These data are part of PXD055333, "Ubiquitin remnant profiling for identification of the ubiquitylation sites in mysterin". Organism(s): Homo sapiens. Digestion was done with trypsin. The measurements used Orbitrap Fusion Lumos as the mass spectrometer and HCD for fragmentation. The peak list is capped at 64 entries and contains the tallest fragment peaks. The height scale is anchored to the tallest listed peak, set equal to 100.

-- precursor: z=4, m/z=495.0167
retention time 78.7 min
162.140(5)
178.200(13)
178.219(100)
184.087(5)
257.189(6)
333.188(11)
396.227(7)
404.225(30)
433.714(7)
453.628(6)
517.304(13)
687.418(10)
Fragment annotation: 333.188 [y3+ +SAR]; 404.225 [y4+ +A]; 517.304 [y5+ +I]; 687.418 [y7+ +GI]
Top candidate: STLTDSLVC(+57.02)K(+114.04)AGIIASAR (0.60)
Neutral mass: 1976.038 Da